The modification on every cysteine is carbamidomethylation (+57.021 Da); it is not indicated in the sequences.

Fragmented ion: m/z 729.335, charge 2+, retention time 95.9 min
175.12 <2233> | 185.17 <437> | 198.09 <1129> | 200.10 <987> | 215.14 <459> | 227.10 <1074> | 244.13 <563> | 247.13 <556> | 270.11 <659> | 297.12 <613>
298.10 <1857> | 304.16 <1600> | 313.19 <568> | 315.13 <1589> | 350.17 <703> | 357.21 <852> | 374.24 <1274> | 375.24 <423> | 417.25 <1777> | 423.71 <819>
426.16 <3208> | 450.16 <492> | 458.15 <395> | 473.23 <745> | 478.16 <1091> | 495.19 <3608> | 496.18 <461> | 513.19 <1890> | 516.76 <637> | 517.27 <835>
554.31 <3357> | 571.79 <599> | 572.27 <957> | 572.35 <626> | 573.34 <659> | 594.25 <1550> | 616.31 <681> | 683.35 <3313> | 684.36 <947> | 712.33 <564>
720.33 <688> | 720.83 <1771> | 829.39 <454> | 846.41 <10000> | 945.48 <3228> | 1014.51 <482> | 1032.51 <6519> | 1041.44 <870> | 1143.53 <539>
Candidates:
#1 [-17.0265]-QDAQSVYEHLER	99%
PTMs: cyclisation to pyroglutamate on the N-terminus | Elemental formula: C62H92N18O23 | Cleavages seen: 10 of 11 | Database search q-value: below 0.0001 | Species: Aquifex aeolicus | Order not fixed by the main ion series: Q1-D2
Identified fragments: 175.12 (y_1); 200.10 (internal AQ); 270.11 (a_3); 298.10 (b_3); 304.16 (y_2); 315.13 (internal DAQ); 350.17 (internal SVY); 417.25 (y_3); 423.71 (y_6 2+); 426.16 (b_4); 495.19 (b_5-H2O); 513.19 (b_5); 516.76 (y_8 2+); 554.31 (y_4); 571.79 (y_9-H2O 2+); 572.27 (y_9-NH3 2+); 594.25 (b_6-H2O); 616.31 (y_10 2+); 683.35 (y_5); 720.33 (prec-H2O 2+); 720.83 (prec-NH3 2+); 829.39 (y_6-NH3); 846.41 (y_6); 945.48 (y_7); 1014.51 (y_8-H2O); 1032.51 (y_8); 1041.44 (b_9); 1143.53 (y_9-NH3)

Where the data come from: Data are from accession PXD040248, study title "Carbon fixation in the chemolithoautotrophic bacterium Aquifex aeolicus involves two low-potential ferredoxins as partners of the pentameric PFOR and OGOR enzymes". The origin of the sample is Aquifex aeolicus. The sample: strain: VF5; material: cells; medium: SME mineral medium with thiosulfate under H2/CO2; time: late exponential phase; extract: total protein extract (5% SDS), S-Trap digestion. The proteins underwent trypsin digestion. Note that the data were acquired on Q Exactive with HCD fragmentation.